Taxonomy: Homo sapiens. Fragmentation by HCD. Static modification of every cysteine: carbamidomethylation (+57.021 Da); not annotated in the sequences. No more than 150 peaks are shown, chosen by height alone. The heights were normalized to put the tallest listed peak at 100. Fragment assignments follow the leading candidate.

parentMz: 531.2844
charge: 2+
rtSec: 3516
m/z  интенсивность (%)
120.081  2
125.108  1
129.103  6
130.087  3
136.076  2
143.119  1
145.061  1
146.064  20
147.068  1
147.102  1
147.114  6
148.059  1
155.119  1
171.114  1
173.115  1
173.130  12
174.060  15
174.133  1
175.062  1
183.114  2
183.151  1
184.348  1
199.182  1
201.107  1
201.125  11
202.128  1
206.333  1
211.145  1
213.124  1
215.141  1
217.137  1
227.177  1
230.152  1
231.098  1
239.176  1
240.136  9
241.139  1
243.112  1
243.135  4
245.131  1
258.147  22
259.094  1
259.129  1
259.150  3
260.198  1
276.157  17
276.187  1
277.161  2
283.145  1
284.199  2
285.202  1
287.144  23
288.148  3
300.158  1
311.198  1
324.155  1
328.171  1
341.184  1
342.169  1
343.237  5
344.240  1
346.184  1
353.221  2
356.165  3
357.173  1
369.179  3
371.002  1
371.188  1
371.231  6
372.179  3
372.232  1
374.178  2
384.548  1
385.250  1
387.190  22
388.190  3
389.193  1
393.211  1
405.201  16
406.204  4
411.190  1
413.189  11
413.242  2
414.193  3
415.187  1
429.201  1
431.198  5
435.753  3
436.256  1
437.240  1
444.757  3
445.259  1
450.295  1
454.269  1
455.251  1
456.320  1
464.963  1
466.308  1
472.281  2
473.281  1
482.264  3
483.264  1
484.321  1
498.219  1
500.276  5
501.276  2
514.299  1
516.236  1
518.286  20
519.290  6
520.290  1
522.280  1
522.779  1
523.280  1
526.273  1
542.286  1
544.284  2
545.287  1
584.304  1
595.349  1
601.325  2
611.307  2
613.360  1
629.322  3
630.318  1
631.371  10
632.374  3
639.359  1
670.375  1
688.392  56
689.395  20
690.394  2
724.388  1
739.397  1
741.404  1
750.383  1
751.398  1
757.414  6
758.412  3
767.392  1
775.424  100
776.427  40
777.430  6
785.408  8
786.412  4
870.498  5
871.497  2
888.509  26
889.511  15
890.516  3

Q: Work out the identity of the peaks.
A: y(7) (775.424) | y(6) (688.392) | y(7) 13C (776.427) | y(8) (888.509) | b(2) (287.144) | y(2)-H2O (258.147) | y(3)-H2O (387.190) | y(4) (518.286) | a(1) (146.064) | y(6) 13C (689.395) | y(2) (276.157) | y(3) (405.201) | y(8) 13C (889.511) | b(1) (174.060) | int LS-CO (173.130) | b(4)-H2O (413.189) | int LS (201.125) | y(5) (631.371) | y(1) (147.114) | y(7)-H2O (757.414) | int LSGL (371.231) | y(1)-H2O (129.103) | y(4) 13C (519.290) | y(7) 13C2 (777.430) | y(4)-H2O (500.276) | y(8)-H2O (870.498) | b(4) (431.198) | int IE (243.135) | y(3) 13C (406.204) | y(3)-H2O 13C (388.190) | y(5) 13C (632.374) | y(8) 13C2 (890.516) | y(2)-H2O 13C (259.150) | y(8)-H2O++ (435.753) | int IEE (372.179) | y(7)-H2O 13C (758.412) | b(2) 13C (288.148) | y(8)++ (444.757) | b(4)-H2O 13C (414.193) | y(1)-NH3 (130.087) | b(3)-H2O (356.165) | y(6) 13C2 (690.394) | y(8)-H2O 13C (871.497) | int GLIE (413.242) | y(2) 13C (277.161) | b(3) (374.178) | b(5) (544.284) | int GLI (284.199) | int LS-H2O (183.114) | y(4)-H2O 13C (501.276) | y(8)++ 13C (445.259) | int EE (259.094) | y(5)-H2O (613.360) | parent-H2O++ (522.280) | int GL-CO (143.119) | y(8)-H2O++ 13C (436.256) | b(1) 13C (175.062) | y(6)-H2O (670.375) | int IE-CO (215.141) | int LSGL 13C (372.232) | a(3) (346.184) | int GL (171.114) | y(4) 13C2 (520.290) | parent-H2O++ 13C (522.779) | int LI-CO (199.182) | int LI (227.177) | b(6)-H2O (639.359) | b(5)-H2O (526.273) | b(5) 13C (545.287) | a(1) 13C (147.068) | int LS 13C (202.128) | y(3)-H2O 13C2 (389.193) | int EE-CO (231.098) | int SG (145.061) | int GLI 13C (285.202) | parent-H2O++ 13C2 (523.280) | int LS-CO 13C (174.133) | y(2)-NH3 (259.129)

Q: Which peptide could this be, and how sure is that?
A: [+42.0106]-MLSGLIEEK
Estimated confidence: 0.99

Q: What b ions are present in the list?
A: b1, b2, b3, b4 and b5.

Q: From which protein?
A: Melanoma inhibitory activity protein 2 (MIA2, Q96PC5), residues 689 to 697.